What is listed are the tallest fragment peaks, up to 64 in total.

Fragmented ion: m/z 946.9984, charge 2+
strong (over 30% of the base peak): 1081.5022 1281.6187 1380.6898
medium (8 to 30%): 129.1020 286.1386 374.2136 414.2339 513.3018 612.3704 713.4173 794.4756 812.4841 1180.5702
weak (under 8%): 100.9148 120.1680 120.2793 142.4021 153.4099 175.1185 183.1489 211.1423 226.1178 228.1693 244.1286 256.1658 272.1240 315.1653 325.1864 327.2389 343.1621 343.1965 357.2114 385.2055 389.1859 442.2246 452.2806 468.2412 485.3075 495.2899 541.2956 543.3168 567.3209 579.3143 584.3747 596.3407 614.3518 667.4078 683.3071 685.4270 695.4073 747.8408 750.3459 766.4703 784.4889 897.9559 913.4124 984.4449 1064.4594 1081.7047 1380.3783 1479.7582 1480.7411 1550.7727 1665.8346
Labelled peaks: y1 +R at 175.1185 | y3 +AQ at 374.2136 | y6 +FND at 750.3459 | y7 +Y at 913.4124 | y8 +A at 984.4449 | y9 +P at 1081.5022 | y10 +V at 1180.5702 | y11 +T at 1281.6187 | y12 +V at 1380.6898 | y13 +V at 1479.7582 | b2 +VK at 228.1693 | b3 +D at 343.1965 | b4 +A at 414.2339 | b5 +V at 513.3018 | b6 +V at 612.3704 | b7 +T at 713.4173 | b8 +V at 812.4841 | b2-NH3 at 211.1423 | b3-H2O at 325.1864 | b5-H2O at 495.2899 | b7-H2O at 695.4073 | b8-H2O at 794.4756 | a5 at 485.3075 | a6 at 584.3747 | a7 at 685.4270 | a8 at 784.4889 | KD internal at 244.1286 | DAV internal at 286.1386 | KDA internal at 315.1653 | DAVV internal at 385.2055
Candidate: VKDAVVTVPAYFNDAQR
ID confidence: very strong
Modifications: none | Molecular formula: C85H133N23O26 | Precursor error: +1.6 ppm | Bonds covered: 12 of 16 | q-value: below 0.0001 | From protein: Uncharacterized protein (AXG93_4324s1140, A0A176VZV9) | Position in protein: 166-182 | Taxon: Marchantia polymorpha | Observed mass: 1891.982 Da

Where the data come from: The sample material stems from Marchantia polymorpha. Sample conditions: run type: fraction series; material: thallus with rhizoids; pooled conditions: Tak-1, Tak-2, Mpfer-1, Mpmri-1; extract: strong cation exchange fractionation; fraction: SCX fraction 8. Enzymatic digestion was performed using trypsin. Fragmentation by HCD; spectra measured on Q Exactive Plus.